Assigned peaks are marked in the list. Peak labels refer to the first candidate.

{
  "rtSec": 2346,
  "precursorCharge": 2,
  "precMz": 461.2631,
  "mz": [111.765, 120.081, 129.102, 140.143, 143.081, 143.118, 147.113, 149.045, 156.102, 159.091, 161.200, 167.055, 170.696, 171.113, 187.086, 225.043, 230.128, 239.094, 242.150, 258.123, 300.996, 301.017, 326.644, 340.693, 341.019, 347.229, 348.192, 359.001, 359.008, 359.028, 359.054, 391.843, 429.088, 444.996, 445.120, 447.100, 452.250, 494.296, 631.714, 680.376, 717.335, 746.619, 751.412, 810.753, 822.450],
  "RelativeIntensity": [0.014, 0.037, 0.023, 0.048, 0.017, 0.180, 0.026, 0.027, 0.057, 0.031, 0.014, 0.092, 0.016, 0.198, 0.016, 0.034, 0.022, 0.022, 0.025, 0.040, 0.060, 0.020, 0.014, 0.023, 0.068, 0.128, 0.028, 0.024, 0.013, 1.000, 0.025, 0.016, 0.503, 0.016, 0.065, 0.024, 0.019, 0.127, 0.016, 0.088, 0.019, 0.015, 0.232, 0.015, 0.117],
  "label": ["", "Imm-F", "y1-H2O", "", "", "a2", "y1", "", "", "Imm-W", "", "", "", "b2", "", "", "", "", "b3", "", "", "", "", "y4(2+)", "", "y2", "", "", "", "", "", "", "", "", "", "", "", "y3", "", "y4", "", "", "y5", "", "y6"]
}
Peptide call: VAAWFK[+72.0211]K (good)
Modified residues: lactylation on K6; Molecular formula: C46H68N10O10; Calculated monoisotopic mass: 920.5120 Da; Mass error: -0.4 ppm; Bond coverage: 6 of 6; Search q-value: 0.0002; From protein: Glutathione S-transferase 1-like (LOC113212181, A0A6J1T4N1); Order not shown by the fragments: none

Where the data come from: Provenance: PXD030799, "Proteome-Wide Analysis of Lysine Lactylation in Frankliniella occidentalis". Source species: Frankliniella sp. BIOUG14947-G11. Recorded for this sample: material: whole insect; extract: anti-lactyllysine immunoaffinity enrichment. Peptides were generated by digestion with trypsin. The fragmentation method was HCD, and the measurements were made on Q Exactive HF.